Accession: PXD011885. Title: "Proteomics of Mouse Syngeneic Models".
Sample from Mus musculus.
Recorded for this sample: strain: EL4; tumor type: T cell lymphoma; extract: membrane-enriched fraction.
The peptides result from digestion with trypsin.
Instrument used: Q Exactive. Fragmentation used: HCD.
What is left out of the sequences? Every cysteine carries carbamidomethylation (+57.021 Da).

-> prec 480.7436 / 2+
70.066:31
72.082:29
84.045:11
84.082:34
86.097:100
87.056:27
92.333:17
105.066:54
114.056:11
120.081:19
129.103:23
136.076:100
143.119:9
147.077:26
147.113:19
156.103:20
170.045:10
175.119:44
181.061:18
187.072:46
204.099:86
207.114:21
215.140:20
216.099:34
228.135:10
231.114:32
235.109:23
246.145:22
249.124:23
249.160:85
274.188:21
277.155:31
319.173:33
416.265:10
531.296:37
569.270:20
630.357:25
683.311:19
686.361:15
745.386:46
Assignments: y1 +R = 175.12, y3 +QL = 416.27, y4 +D = 531.30, y5 +V = 630.36, y6 +D = 745.39, b2 +SQ = 216.10, V immonium = 72.08, Q-NH3 immonium = 84.05, L/I immonium = 86.10
Candidate: SQDVDQLR
Match confidence: 99%
Modified residues: none
Intensity explained: 27%
Species: Mus musculus
Neutral mass: 959.473 Da